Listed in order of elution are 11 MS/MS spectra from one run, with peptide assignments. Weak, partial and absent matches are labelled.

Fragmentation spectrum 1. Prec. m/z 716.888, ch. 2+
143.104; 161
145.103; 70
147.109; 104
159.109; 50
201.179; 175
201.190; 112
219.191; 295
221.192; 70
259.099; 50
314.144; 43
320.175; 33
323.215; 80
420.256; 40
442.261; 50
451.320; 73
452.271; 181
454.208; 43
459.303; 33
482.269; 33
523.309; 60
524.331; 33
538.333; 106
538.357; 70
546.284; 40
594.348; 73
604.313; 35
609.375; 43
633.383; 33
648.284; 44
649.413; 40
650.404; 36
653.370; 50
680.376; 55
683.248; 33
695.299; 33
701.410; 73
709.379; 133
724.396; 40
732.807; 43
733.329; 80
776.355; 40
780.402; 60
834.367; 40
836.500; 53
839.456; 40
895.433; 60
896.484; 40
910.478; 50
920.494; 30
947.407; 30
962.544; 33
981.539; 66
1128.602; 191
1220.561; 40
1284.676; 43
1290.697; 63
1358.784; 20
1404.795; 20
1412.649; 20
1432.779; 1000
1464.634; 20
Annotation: {"451.320": "y1 +K(itraq8)", "538.357": "y2 +S", "653.370": "y3 +N(deam)", "839.456": "y5 +DA", "910.478": "y6 +A", "523.309": "b2 +(itraq8)-FA", "594.348": "b3 +A", "709.379": "b4 +D", "895.433": "b6 +AN(deam)", "1432.779": "parent"}
Rank 1: (itraq8)-FAADAN(deam)SK(itraq8) [80%]; alternatively anything else [20%]

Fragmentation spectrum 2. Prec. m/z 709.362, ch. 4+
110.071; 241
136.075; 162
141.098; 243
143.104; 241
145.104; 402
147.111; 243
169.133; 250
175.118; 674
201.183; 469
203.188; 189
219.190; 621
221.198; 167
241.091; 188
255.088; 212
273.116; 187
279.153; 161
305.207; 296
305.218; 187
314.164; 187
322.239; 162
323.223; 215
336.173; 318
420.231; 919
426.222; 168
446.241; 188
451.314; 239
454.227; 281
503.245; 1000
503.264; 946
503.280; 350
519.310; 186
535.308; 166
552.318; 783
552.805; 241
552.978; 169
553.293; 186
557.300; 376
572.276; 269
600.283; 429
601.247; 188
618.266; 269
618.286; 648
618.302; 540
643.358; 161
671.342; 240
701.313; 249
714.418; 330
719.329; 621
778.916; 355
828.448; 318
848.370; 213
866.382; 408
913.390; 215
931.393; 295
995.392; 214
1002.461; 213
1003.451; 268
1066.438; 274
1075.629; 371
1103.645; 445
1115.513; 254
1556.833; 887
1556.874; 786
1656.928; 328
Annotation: {"175.118": "y1 +R", "446.241": "y4 +GVD", "503.264": "y5 +G", "618.286": "y6 +N(deam)", "719.329": "y7 +T", "866.382": "y8 +M(ox)", "995.392": "y9 +E", "1066.438": "y10 +A", "557.300": "b2 +(itraq8)-DH", "279.153": "b2²⁺", "671.342": "b3 +N", "336.173": "b3²⁺", "1103.645": "b4 +K(itraq8)", "552.318": "b4²⁺", "714.418": "b7²⁺ +PVQ", "1556.874": "b8 +E", "273.116": "y2-NH3", "600.283": "y6-H2O", "601.247": "y6-NH3", "701.313": "y7-H2O", "848.370": "y8-H2O", "643.358": "a3", "454.227": "int(PVQE)", "110.071": "H immonium"}
Rank 1: (itraq8)-DHNK(itraq8)PVQEVIAEM(ox)TN(deam)GGVDR [98%]
Mods: an iTRAQ 8-plex tag on the N-terminus, an iTRAQ 8-plex tag on K4, oxidation on M13 and deamidation on N15; Monoisotopic mass: 2833.4490 Da; Matched intensity: 43%; Residues whose order the peaks leave open: D1-H2, P5-Q7, V9-I10, G17-D19

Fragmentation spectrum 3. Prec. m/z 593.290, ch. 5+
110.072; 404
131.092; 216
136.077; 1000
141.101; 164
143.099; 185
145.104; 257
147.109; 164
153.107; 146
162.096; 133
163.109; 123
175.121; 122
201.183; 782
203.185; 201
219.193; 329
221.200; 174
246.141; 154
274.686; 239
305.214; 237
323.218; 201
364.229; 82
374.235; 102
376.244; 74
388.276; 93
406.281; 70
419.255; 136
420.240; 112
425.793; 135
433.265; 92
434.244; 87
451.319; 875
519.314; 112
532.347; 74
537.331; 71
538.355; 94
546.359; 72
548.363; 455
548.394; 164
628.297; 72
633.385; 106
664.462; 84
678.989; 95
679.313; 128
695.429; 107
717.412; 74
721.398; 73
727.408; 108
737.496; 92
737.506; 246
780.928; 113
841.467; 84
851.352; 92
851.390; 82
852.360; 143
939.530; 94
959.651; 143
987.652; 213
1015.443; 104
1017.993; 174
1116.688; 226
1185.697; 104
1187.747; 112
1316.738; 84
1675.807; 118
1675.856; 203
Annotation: {"451.319": "y1 +K(itraq8)", "538.355": "y2 +S", "419.255": "b2 +(itraq8)-GG", "532.347": "b3 +I", "633.385": "b4 +T", "136.077": "Y immonium", "305.214": "intact tag"}
Rank 1: (itraq8)-GGITTETDYPYTAQDGTC(cam)DASK(itraq8) picked at isotope +3 [55%]; alternatively anything else [45%]

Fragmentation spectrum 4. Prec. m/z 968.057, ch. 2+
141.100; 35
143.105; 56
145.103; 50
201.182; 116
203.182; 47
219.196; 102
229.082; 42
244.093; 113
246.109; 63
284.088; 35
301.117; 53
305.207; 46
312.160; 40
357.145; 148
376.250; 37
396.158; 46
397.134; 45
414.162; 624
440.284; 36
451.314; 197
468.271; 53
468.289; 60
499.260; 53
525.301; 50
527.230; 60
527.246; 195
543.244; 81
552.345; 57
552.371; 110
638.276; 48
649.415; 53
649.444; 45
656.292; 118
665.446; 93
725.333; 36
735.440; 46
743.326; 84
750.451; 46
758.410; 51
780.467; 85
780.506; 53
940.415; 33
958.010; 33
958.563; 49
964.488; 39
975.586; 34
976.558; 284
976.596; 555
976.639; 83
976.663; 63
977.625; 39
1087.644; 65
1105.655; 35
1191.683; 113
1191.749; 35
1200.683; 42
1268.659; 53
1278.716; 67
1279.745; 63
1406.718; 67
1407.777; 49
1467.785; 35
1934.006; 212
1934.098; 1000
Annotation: {"451.314": "y1 +K(itraq8)", "552.371": "y2 +T", "649.415": "y3 +P", "1200.683": "y8", "468.271": "b1 +(itraq8)-Y", "525.301": "b2 +G", "735.440": "b4 +PI", "1268.659": "b9-H2O", "440.284": "a1"}
Rank 1: (itraq8)-YGPISTVYTPTK(itraq8) [70%]; alternatively anything else [30%]

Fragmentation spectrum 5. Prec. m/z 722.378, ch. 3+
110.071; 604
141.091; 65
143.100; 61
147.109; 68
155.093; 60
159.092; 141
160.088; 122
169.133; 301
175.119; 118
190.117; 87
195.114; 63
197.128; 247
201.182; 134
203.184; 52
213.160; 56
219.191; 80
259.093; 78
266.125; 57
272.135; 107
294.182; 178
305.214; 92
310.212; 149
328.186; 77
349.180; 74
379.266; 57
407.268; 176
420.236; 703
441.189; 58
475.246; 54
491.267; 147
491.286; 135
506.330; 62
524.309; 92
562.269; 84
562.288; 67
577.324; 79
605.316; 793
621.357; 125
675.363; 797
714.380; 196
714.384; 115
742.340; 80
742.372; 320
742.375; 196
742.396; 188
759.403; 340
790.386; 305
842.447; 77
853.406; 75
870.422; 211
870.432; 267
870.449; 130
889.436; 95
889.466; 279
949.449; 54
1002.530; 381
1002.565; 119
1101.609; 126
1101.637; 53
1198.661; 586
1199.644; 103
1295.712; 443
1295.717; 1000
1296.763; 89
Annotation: {"175.119": "y1 +R", "475.246": "y3 +WN", "562.269": "y4 +S", "675.363": "y5 +L", "790.386": "y6 +D", "889.466": "y7 +V", "1002.530": "y8 +L", "1101.609": "y9 +V", "1198.661": "y10 +P", "1295.712": "y11 +P", "420.236": "b1 +(itraq8)-N(deam)", "491.267": "b2 +A", "605.316": "b3 +N", "742.375": "b4 +H", "870.432": "b5 +Q", "272.135": "y2-NH3", "853.406": "b5-NH3", "577.324": "a3", "714.384": "a4", "842.447": "a5", "169.133": "int(PV-CO)", "195.114": "int(PP)", "197.128": "int(PV)", "213.160": "int(VL)", "266.125": "int(HQ)", "294.182": "int(PPV)", "310.212": "int(PVL)", "328.186": "int(LVD)", "407.268": "int(PPVL)", "506.330": "int(PPVLV)", "524.309": "int(PVLVD)", "621.357": "int(PPVLVD)", "110.071": "H immonium", "159.092": "W immonium", "305.214": "intact tag"}
Rank 1: (itraq8)-N(deam)ANHQPPVLVDLSWNR [99%]
Mods: an iTRAQ 8-plex tag on the N-terminus and deamidation on N1; Monoisotopic mass: 2164.1332 Da; Matched intensity: 66%; Residues whose order the peaks leave open: W14-N15

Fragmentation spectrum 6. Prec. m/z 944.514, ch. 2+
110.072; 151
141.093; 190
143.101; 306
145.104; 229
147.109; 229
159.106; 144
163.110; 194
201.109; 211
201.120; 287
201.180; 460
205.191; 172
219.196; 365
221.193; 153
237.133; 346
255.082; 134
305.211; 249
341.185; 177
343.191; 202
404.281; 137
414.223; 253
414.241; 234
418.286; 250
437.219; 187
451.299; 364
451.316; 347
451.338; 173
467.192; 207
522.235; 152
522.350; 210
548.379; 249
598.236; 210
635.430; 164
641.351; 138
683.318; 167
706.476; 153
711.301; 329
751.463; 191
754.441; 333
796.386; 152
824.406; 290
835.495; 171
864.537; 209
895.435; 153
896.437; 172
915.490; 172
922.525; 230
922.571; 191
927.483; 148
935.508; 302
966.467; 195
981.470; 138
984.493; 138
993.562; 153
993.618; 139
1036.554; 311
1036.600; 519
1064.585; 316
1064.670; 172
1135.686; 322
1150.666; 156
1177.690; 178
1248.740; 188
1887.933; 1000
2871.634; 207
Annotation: {"451.316": "y1 +K(itraq8)", "522.350": "y2 +A", "635.430": "y3 +L", "706.476": "y4 +A", "1177.690": "y9", "237.133": "b2 +VH", "467.192": "b4 +DD", "598.236": "b5 +M", "711.301": "b6 +L", "824.406": "b7 +L", "895.435": "b8 +A", "966.467": "b9 +A", "683.318": "a6", "935.508": "parent-H2O²⁺", "110.072": "H immonium", "305.211": "intact tag", "896.437": "b8 iso1"}
Rank 1: VHDDMLLAASEALAK(itraq8) [99%]
Mods: an iTRAQ 8-plex tag on K15; Monoisotopic mass: 1887.0079 Da; Matched intensity: 26%; Residues whose order the peaks leave open: V1-H2, S10-E11

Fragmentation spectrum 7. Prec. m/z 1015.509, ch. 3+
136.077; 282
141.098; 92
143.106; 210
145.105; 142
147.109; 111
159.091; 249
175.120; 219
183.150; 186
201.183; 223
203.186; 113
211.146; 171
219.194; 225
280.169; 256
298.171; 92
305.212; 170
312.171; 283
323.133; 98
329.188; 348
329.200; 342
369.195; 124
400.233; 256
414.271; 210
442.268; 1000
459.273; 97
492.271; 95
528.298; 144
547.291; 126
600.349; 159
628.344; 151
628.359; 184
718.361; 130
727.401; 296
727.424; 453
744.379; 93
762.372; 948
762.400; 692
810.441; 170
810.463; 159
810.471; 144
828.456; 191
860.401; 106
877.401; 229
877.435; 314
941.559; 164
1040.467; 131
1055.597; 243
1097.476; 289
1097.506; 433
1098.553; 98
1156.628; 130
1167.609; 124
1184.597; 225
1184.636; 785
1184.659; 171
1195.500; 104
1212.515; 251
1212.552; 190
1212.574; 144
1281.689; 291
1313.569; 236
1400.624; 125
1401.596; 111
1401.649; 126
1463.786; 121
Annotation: {"175.120": "y1 +R", "329.188": "y3 +PG", "400.233": "y4 +A", "547.291": "y5 +F", "762.400": "y8 +GGT", "877.401": "y9 +N(deam)", "1040.467": "y10 +Y", "1097.506": "y11 +G", "442.268": "b1 +(itraq8)-H", "628.344": "b2 +W", "727.424": "b3 +V", "828.456": "b4 +T", "941.559": "b5 +L", "1055.597": "b6 +N", "528.298": "b6²⁺", "1184.636": "b7 +E", "1281.689": "b8 +P", "312.171": "y3-NH3", "744.379": "y8-H2O", "860.401": "y9-NH3", "810.463": "b4-H2O", "1167.609": "b7-NH3", "1463.786": "b10-H2O", "414.271": "a1", "600.349": "a2", "136.077": "Y immonium", "159.091": "W immonium", "305.212": "intact tag"}
Rank 1: (itraq8)-HWVTLNEPLSYSTNGYN(deam)GGTFAPGR picked at isotope +1 [90%]
Mods: an iTRAQ 8-plex tag on the N-terminus and deamidation on N17; Monoisotopic mass: 3042.4779 Da; Matched intensity: 53%; Residues whose order the peaks leave open: L9-N14, G18-T20, P23-G24

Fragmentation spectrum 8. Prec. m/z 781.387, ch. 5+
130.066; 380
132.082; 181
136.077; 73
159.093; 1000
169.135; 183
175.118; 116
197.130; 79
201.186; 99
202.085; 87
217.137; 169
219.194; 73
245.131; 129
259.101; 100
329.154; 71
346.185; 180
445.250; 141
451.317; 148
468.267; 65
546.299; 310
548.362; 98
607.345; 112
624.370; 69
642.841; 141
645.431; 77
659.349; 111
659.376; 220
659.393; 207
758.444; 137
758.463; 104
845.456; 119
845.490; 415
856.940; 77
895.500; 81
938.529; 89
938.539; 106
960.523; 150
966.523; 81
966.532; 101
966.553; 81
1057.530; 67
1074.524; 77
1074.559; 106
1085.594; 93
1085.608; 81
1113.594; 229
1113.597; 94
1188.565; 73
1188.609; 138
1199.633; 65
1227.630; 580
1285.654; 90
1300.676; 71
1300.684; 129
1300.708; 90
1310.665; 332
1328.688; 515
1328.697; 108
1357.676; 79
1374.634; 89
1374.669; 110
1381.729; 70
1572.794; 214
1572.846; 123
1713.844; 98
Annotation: {"175.118": "y1 +R", "346.185": "y3 +GN", "445.250": "y4 +V", "546.299": "y5 +T", "659.376": "y6 +L", "758.444": "y7 +V", "845.490": "y8 +S", "960.523": "y9 +N(deam)", "1074.559": "y10 +N", "1188.609": "y11 +N", "1374.669": "y12 +W", "468.267": "b1 +(itraq8)-Y", "624.370": "b2 +R", "895.500": "b5 +PSS", "966.532": "b6 +A", "1113.597": "b7 +F", "1227.630": "b8 +N", "1328.688": "b9 +T", "1572.794": "b11 +PF", "329.154": "y3-NH3", "1057.530": "y10-NH3", "1357.676": "y12-NH3", "607.345": "b2-NH3", "1310.665": "b9-H2O", "938.539": "a6", "1085.608": "a7", "169.135": "int(PV-CO)", "197.130": "int(PV)", "259.101": "int(NSG)", "136.077": "Y immonium", "159.093": "W immonium"}
Rank 1: (itraq8)-YRPSSAFNTPFWTTNSGNPVWNNN(deam)SVLTVGNR [98%]
Mods: an iTRAQ 8-plex tag on the N-terminus and deamidation on N24; Monoisotopic mass: 3901.9079 Da; Matched intensity: 61%; Taxon: Arachis hypogaea; Residues whose order the peaks leave open: P3-S5, P10-F11, W12-V20, G30-N31

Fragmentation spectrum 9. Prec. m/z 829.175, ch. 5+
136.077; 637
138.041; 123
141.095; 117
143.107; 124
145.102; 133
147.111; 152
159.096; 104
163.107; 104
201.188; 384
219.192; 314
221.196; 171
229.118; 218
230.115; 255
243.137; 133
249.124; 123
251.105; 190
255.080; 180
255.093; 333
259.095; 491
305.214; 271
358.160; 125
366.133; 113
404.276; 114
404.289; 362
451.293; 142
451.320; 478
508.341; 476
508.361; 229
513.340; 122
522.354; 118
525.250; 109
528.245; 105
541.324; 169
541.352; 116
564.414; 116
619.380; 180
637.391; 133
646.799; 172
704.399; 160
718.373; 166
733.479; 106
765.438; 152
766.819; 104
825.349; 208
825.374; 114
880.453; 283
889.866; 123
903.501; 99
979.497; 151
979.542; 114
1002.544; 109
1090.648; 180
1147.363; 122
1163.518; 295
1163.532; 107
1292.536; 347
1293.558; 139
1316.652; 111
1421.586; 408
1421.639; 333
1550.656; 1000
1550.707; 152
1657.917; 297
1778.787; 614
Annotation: {"451.320": "y1 +K(itraq8)", "508.341": "y2 +G", "765.438": "y4 +EQ", "880.453": "y5 +D", "979.542": "y6 +V", "1316.652": "y9 +SSY", "404.276": "b1 +(itraq8)-V", "704.399": "b3 +HY", "1163.532": "b8", "646.799": "b9²⁺ +E", "1421.586": "b10 +E", "1550.656": "b11 +E", "825.374": "b12²⁺ +V", "1778.787": "b13 +E", "619.380": "y3-NH3", "766.819": "b11-H2O²⁺", "513.340": "a2", "358.160": "int(EEV)", "136.077": "Y immonium", "305.214": "intact tag"}
Rank 1: (itraq8)-VHYGDGDDEEEVELEEFYDYSSSYVDEQGK(itraq8) picked at isotope +1 [90%]
Mods: an iTRAQ 8-plex tag on the N-terminus and an iTRAQ 8-plex tag on K30; Monoisotopic mass: 4139.8381 Da; Matched intensity: 41%; Residues whose order the peaks leave open: H2-Y3, G4-D8, L14-S21, S22-Y24, E27-Q28

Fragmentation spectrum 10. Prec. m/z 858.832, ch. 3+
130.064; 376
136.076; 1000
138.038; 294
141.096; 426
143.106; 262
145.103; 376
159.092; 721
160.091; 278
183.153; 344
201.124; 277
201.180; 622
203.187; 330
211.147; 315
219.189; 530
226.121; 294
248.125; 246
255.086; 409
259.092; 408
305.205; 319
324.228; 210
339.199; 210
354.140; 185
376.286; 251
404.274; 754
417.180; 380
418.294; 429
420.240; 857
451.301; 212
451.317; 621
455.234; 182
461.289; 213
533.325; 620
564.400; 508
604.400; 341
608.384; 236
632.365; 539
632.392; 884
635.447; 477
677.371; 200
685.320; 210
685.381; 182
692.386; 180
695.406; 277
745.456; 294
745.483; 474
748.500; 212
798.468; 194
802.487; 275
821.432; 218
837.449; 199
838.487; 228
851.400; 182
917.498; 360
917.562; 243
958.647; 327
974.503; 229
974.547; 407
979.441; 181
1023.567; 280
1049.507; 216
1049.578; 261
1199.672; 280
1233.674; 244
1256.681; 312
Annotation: {"451.317": "y1 +K(itraq8)", "564.400": "y2 +L", "635.447": "y3 +A", "958.647": "y6 +PLL", "420.240": "b1 +(itraq8)-D", "533.325": "b2 +L", "632.392": "b3 +V", "745.483": "b4 +I", "802.487": "b5 +G", "974.547": "b7 +N(deam)G", "1199.672": "b9 +PQ", "1256.681": "b10 +G", "604.400": "a3", "324.228": "int(PLL)", "417.180": "int(GPFD)"}
Rank 1: (itraq8)-DLVIGN(deam)GPQGPFDPLLALK(itraq8) picked at isotope +1 [90%]
Mods: an iTRAQ 8-plex tag on the N-terminus, deamidation on N6 and an iTRAQ 8-plex tag on K19; Monoisotopic mass: 2572.4726 Da; Matched intensity: 31%; Residues whose order the peaks leave open: N6-G7, P8-Q9, P11-D13, P14-L16

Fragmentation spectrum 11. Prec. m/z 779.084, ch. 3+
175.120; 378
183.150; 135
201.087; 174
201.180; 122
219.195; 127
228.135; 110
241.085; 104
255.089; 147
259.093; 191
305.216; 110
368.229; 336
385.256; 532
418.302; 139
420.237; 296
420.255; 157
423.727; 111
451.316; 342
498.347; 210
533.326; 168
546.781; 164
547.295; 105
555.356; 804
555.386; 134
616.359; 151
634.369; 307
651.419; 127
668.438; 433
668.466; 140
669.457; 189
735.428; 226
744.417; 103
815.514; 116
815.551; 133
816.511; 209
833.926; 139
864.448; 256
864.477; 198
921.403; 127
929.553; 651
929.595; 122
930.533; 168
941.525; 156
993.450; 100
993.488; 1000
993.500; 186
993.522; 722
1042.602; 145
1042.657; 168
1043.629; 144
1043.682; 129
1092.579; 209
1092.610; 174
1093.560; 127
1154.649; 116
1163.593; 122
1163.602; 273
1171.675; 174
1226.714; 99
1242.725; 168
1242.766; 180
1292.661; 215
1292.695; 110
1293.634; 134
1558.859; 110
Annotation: {"175.120": "y1 +R", "385.256": "y3 +PI", "498.347": "y4 +L", "555.356": "y5 +G", "668.438": "y6 +L", "815.514": "y7 +F", "929.553": "y8 +N", "1042.657": "y9 +L", "1171.675": "y10 +E", "1242.725": "y11 +A", "420.237": "b1 +(itraq8)-D", "533.326": "b2 +L", "634.369": "b3 +T", "735.428": "b4 +T", "864.448": "b5 +E", "993.500": "b6 +E", "1092.579": "b7 +V", "1163.602": "b8 +A", "1292.661": "b9 +E", "368.229": "y3-NH3", "651.419": "y6-NH3", "1154.649": "y10-NH3", "616.359": "b3-H2O", "201.087": "int(AE)", "228.135": "int(LN)", "259.093": "int(EE)", "816.511": "y7 iso1"}
Rank 1: (itraq8)-DLTTEEVAELNFLGLPIR picked at isotope +1 [90%]
Mods: an iTRAQ 8-plex tag on the N-terminus; Monoisotopic mass: 2333.2785 Da; Matched intensity: 52%; Residues whose order the peaks leave open: P16-I17

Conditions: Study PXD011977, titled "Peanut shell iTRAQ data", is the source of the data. Source organism: Arachis hypogaea. Recorded for this sample: run type: fraction series; material: shell; extract: high-pH reversed-phase peptide fraction; itraq channels: mixed treatment conditions. The digestion used trypsin. Measured on TripleTOF 5600.